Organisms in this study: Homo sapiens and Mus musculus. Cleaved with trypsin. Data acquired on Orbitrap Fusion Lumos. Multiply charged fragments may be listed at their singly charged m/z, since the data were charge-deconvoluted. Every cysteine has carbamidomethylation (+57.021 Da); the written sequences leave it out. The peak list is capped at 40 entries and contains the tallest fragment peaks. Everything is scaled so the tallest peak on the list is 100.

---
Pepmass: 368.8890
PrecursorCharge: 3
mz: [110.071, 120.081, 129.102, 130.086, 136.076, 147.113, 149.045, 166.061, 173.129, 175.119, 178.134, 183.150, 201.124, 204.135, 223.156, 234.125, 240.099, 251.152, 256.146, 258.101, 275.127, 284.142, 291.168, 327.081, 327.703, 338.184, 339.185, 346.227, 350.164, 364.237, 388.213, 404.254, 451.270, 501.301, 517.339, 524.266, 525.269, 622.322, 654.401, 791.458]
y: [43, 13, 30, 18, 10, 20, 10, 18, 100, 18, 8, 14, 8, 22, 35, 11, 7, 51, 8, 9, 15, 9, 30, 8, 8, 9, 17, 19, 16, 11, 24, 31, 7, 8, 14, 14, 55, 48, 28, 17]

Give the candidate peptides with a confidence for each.
SLLHHILSGK (99%)

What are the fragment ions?
147.113: y1 +K, 204.135: y2 +G, 291.168: y3 +S, 404.254: y4 +L, 517.339: y5 +I, 654.401: y6 +H, 327.703: y6²⁺, 791.458: y7 +H, 201.124: b2 +SL, 451.270: b4 +LH, 129.102: y1-H2O, 130.086: y1-NH3, 173.129: a2, 223.156: int. LH-CO, 251.152: int. LH, 275.127: int. HH, 364.237: int. LLH, 388.213: int. LHH, 501.301: int. LLHH, 110.071: Imm-H

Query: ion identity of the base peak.
The signal at m/z 173.129 corresponds to a2, namely the first 2 residues (SL), charge 1+, minus CO.

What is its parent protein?
Phosphorylase b kinase regulatory subunit alpha, liver isoform (Phka2, Q8BWJ3, Mus musculus), residues 953 to 962.

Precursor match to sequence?
By calculation the m/z is 368.8890, which means an error of 0.0 ppm.